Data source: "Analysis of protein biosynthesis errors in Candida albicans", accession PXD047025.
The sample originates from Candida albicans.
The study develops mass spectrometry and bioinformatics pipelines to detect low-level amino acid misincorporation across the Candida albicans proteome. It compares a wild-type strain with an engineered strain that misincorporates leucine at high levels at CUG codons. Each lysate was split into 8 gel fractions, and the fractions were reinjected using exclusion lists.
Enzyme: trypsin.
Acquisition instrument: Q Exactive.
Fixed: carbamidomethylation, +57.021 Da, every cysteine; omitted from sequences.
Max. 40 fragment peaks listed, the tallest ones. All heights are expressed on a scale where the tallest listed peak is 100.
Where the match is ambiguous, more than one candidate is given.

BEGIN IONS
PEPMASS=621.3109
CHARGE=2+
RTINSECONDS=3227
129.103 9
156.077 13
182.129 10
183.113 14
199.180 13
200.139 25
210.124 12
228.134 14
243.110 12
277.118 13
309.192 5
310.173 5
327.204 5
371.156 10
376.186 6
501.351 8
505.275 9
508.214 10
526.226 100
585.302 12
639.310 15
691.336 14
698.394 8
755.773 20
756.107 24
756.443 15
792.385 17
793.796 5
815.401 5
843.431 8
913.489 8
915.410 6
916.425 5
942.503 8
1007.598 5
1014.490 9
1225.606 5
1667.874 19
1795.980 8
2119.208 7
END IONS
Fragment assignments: 526.23 -> y5 | 200.14 -> a2 | 639.31 -> y6 | 228.13 -> b2 | 156.08 -> y1 | 277.12 -> internal FE | 210.12 -> b2-H2O | 243.11 -> y2 | 585.30 -> b5-H2O | 371.16 -> internal PGES | 508.21 -> y5-H2O | 1014.49 -> y9 | 698.39 -> b6-H2O | 376.19 -> internal VFE | 327.20 -> b3 | 309.19 -> b3-H2O | 310.17 -> b3-NH3
Leading candidate: QVVFEIPGESH - 99%
PTMs: none | Calculated mass: 1240.6088 Da | Explained intensity: 53% | Backbone bonds with an ion: 6 of 10 | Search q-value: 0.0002 | Protein: Small ribosomal subunit protein eS7 (RPS7A, Q5AJ93) | Protein positions: 176-186 | Stretches of unproven order: Q1-V2, F4-E5, P7-E9